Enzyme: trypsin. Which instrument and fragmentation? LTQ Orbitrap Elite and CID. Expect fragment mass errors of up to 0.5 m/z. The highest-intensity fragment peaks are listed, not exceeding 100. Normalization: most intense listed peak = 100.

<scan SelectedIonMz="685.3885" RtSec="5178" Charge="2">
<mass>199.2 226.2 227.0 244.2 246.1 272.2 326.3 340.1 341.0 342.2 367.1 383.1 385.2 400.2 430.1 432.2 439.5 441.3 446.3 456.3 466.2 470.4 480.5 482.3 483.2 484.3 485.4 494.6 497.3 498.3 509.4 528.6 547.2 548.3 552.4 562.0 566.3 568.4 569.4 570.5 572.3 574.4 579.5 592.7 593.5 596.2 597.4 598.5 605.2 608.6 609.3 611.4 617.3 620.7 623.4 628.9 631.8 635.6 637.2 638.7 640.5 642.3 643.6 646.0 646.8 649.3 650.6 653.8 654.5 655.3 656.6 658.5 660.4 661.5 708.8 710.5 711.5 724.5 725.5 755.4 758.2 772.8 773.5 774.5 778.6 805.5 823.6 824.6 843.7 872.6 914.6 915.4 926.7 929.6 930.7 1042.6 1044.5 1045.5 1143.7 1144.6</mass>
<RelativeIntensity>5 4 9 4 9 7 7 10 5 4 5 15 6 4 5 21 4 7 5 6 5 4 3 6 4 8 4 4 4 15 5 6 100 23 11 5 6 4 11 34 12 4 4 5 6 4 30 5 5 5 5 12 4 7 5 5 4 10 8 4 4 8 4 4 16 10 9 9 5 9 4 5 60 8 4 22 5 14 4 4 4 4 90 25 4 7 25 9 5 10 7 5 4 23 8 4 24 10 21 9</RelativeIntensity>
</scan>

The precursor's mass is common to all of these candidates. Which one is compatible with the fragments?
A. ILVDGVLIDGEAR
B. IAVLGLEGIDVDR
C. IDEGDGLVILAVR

Pick A, ILVDGVLIDGEAR. Ion types: b and y; matched: 18 for A, 3 for B and 1 for C.

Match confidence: 99%
Fragment matches:
- a2, 199.2
- y2, 246.1
- b3, 326.3
- y4, 432.2
- b4, 441.3
- a5, 470.4
- b5, 498.3
- y5, 547.2
- y5 iso1, 548.3
- a6, 569.4
- b6-H2O, 579.5
- b6, 597.4
- b6 iso1, 598.5
- y6-H2O, 642.3
- y6, 660.4
- y6 iso1, 661.5
- b7, 710.5
- b7 iso1, 711.5
- y7-H2O, 755.4
- y7, 773.5
- y7 iso1, 774.5
- b8-H2O, 805.5
- b8, 823.6
- b8 iso1, 824.6
- y8, 872.6
- y9, 929.6
- y9 iso1, 930.7
- y10, 1044.5
- y10 iso1, 1045.5
- y11, 1143.7
- y11 iso1, 1144.6